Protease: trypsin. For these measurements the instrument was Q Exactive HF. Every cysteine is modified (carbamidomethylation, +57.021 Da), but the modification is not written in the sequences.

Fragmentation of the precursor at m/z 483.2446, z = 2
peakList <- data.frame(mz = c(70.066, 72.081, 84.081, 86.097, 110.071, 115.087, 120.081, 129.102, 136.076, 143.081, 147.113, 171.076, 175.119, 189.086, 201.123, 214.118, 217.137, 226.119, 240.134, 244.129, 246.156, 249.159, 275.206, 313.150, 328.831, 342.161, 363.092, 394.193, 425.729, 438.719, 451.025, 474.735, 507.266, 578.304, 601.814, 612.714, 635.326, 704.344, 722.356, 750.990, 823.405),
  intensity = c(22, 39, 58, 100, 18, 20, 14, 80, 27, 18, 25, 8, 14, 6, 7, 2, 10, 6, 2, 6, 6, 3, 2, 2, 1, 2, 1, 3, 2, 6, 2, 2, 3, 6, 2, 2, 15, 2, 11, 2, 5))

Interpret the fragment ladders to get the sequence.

Taking the precursor at m/z 483.2446 with its charge of 2+, we get a neutral mass of 964.475 Da.

From a start of water plus a proton (19.018), the y ions read from the C-terminal end:
y1 175.119: +156.101 = R
y2 246.156: +71.037 = A
y4 507.266: +261.110 = a gap that could be F + N
y5 578.304: +71.038 = A
y6 635.326: +57.022 = G
y7 722.356: +87.030 = S
y8 823.405: +101.049 = T
Whole peptide (MH+) minus the last y ion: 142.08 = perhaps A + A

b series, read from the N-terminus, beginning at a proton (1.007):
b2 143.081: +142.074 = perhaps A + A
b3 244.129: +101.048 = T

Together the steps give [142.074 Da]TSGA[261.110 Da]AR, with each open stretch written as its mass.

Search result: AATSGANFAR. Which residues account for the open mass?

AA weighs 142.074, for the gap of 142.074.
NF weighs 261.111, for the gap of 261.110.
Total: 964.473 Da calculated, 964.475 Da from the precursor.

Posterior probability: 0.99
Assignments: a2 = 115.087, b2 = 143.081, y6 = 635.326, y1 = 175.119, immonium F = 120.081, y7 = 722.356, y2 = 246.156, b3-H2O = 226.119, y9-H2O^2 = 438.719, y5 = 578.304, b3 = 244.129, y8 = 823.405, y4 = 507.266, b4-H2O = 313.150, precursor-NH3^2 = 474.735, y7-H2O = 704.344